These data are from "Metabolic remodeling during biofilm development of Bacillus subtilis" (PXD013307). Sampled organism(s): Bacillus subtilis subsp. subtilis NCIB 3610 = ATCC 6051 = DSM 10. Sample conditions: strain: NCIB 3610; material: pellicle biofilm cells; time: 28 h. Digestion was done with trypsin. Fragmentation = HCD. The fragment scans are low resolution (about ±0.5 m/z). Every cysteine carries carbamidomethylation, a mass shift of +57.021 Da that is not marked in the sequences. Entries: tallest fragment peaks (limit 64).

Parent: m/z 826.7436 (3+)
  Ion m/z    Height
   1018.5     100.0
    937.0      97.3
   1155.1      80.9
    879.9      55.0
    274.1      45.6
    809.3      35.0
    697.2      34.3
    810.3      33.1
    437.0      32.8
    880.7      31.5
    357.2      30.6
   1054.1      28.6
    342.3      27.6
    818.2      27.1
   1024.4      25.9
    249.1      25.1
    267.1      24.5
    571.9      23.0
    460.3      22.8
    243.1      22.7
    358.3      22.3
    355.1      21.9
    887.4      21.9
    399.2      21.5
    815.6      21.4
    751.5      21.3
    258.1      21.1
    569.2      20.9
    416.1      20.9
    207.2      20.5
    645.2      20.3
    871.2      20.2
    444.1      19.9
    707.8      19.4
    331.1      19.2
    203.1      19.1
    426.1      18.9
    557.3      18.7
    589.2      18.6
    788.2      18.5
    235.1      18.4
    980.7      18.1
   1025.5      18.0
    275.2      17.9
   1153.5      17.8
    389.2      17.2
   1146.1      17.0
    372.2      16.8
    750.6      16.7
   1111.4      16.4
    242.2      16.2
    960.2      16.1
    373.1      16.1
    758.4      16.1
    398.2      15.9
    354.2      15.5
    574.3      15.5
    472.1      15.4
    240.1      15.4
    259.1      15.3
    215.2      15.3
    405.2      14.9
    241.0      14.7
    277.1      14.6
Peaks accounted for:
389.2,y(3) +NKK
460.3,y(4) +A
574.3,y(5) +N
645.2,y(6) +A
758.4,y(7) +L
887.4,y(8) +E
1024.4,y(9) +H
1153.5,y(10) +E
707.8,y(12)^2+ +FL
472.1,y(12)^3+
815.6,y(14)^2+ +ES
879.9,y(15)^2+ +E
937.0,y(16)^2+ +I
1111.4,y(19)^2+ +DAY
258.1,b(3) +GLS
444.1,b(5) +DA
372.2,y(3)-NH3
557.3,y(5)-NH3
240.1,b(3)-H2O
355.1,b(4)-H2O
426.1,b(5)-H2O
589.2,b(6)-H2O
1025.5,y(9) isotope
Top candidate: GLSDAYIEESFLEHELANANKK
Conf.: 99%
Mods: none; Elemental formula: C109H168N28O38; Mass error: +0.6 ppm; Matched intensity: 34%; Bond coverage: 14 of 21; Source protein: Toxin YeeF (yeeF, O31506); Organism: Bacillus subtilis; Measured neutral mass: 2477.209 Da; Residues whose order the peaks leave open: G1-S3, D4-A5, E9-S10, F11-L12, N20-K22